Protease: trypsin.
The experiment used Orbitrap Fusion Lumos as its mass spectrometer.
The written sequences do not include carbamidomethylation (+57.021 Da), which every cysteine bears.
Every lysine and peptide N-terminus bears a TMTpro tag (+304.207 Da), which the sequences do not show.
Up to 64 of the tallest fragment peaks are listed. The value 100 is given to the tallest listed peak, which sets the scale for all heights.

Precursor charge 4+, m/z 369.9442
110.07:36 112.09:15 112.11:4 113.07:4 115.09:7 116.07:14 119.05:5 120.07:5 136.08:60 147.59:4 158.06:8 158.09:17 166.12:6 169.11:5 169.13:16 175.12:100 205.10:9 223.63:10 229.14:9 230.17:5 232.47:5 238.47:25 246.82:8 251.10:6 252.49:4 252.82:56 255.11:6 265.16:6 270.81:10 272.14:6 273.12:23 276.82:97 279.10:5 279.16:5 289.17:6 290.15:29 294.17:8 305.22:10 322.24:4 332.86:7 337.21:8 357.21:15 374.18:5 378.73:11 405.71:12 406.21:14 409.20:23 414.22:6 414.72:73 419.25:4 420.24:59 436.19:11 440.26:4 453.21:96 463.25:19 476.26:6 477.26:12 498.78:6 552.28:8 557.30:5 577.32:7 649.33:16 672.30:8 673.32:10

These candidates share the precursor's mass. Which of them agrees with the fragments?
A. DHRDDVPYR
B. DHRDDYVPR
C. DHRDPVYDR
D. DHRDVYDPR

(C)
The number of matched b and y ions is 9 for A, 9 for B, 13 for C and 9 for D.

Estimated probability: 99%
Annotated peaks: 110.07 imm. H, 112.09 imm. R-NH3, 136.08 imm. Y, 158.09 y1-NH3+, 175.12 y1+, 238.47 b3+++, 251.10 int. YD-CO, 272.14 y2-H2O+, 273.12 y2-NH3+, 276.82 b4+++, 279.10 int. YD, 279.16 b2++, 290.15 y2+, 294.17 int. HR, 305.22 cleaved tag, 357.21 b3++, 405.71 b4-H2O++, 406.21 b4-NH3++, 409.20 int. HRD, 414.72 b4++, 420.24 b1+, 436.19 y3-NH3+, 453.21 y3+, 463.25 b5++, 552.28 y4+, 557.30 b2+, 649.33 y5+